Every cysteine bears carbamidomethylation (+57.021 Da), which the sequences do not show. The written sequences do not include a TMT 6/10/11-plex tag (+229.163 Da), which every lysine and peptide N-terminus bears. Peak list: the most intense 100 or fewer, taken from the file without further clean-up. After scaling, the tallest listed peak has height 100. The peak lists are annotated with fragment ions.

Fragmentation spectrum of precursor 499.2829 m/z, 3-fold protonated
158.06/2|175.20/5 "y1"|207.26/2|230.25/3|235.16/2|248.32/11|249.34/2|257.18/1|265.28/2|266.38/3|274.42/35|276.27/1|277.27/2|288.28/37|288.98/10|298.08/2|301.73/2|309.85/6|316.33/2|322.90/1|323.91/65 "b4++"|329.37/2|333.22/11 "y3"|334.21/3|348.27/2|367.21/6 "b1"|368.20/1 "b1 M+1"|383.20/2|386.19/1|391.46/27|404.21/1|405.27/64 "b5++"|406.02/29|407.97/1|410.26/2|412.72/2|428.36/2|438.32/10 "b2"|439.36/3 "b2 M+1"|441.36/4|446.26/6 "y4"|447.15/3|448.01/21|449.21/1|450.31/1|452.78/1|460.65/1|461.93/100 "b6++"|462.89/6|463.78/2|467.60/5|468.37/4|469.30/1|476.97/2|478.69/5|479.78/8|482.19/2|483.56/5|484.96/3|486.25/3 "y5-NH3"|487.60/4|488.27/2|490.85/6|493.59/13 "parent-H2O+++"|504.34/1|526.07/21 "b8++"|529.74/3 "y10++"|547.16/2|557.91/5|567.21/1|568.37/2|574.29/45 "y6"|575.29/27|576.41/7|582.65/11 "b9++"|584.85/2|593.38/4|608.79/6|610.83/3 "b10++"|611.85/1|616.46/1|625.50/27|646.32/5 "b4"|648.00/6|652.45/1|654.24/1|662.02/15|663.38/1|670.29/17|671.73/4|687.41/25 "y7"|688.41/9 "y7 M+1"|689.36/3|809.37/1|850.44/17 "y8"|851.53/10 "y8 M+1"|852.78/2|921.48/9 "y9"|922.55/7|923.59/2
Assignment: HAHAYLAGLGTR
Chance of being right: 0.99
Elemental formula: C64[13C]4H107N20[15N]O17
Calculated monoisotopic mass: 1494.8258 Da
Precursor error: +0.7 ppm
Explained intensity: 50%
Backbone bonds with an ion: 10 of 11

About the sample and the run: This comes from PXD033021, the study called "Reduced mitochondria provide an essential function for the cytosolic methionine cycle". The material is from Paratrimastix pyriformis. Sample conditions: material: cells; tmt channels: differential centrifugation subcellular fractions (LOPIT). The peptides come from proteins digested with trypsin. Acquisition details: instrument Orbitrap Fusion, fragmentation CID. Fragment masses are of low resolution, good to about 0.5 m/z.